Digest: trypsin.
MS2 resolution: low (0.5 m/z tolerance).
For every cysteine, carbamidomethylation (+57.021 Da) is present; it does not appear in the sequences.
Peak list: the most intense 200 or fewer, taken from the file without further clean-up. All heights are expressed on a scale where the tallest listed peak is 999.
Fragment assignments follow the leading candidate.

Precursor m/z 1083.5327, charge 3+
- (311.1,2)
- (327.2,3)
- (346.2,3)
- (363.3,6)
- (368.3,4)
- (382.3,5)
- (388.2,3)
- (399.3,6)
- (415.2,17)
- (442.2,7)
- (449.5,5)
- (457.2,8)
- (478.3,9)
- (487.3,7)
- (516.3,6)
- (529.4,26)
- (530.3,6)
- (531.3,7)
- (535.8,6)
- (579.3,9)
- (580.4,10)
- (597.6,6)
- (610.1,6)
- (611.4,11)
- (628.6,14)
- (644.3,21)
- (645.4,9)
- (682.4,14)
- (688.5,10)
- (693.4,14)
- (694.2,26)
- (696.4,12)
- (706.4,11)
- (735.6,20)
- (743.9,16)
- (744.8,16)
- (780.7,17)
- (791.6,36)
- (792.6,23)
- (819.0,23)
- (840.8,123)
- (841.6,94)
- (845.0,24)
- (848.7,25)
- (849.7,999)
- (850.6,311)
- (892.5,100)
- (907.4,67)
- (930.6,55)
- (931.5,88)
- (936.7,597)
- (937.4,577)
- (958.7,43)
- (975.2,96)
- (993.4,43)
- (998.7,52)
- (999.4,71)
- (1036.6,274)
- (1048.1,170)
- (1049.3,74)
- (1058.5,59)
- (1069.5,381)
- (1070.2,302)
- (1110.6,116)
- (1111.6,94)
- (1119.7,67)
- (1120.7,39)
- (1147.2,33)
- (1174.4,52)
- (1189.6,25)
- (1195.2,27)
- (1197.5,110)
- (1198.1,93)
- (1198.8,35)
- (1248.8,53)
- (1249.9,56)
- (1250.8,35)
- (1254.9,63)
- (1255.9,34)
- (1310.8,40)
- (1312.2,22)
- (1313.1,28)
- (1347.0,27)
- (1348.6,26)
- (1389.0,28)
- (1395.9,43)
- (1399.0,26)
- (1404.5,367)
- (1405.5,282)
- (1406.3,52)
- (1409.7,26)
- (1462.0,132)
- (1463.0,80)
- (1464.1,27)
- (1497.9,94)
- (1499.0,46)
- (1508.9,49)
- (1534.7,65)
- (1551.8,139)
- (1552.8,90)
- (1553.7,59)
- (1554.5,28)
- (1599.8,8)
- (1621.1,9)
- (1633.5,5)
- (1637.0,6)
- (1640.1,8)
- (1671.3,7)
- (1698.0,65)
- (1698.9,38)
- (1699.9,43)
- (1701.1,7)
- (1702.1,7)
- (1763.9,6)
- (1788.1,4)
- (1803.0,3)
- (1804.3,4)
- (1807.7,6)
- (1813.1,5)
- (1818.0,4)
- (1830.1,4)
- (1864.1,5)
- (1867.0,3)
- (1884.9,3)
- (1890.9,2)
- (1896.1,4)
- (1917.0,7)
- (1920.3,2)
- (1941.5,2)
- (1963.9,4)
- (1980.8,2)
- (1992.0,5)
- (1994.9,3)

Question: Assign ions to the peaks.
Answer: 529.4: y4 | 530.3: y4 iso1 | 791.6: y6 | 792.6: y6 iso1 | 840.8: y14-H2O^2 or y14-NH3^2 | 849.7: y14^2 | 892.5: y7 | 936.7: y24^3 | 975.2: y25^3 | 998.7: y26^3 | 1036.6: y27^3 | 1119.7: y9 | 1120.7: y9 iso1 | 1197.5: y20^2 | 1248.8: y10 | 1254.9: y21^2 | 1312.2: y22^2 | 1404.5: y24^2 | 1462.0: y25^2 | 1534.7: b14-NH3 | 1551.8: b14 | 1552.8: b14 iso1 | 1698.0: y14 | 1698.9: y14 iso1

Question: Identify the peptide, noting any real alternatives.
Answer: [Carbamyl]-VLADPSDDTKGFFDPNTHENLTYVQLLR
Reliability: highly likely
Also possible: nothing close

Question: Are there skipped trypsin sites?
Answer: Missed cleavages: 1; C-terminal to K10.

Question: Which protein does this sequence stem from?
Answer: Epiplakin (EPPK1, P58107, Homo sapiens), residues 2375 to 2402.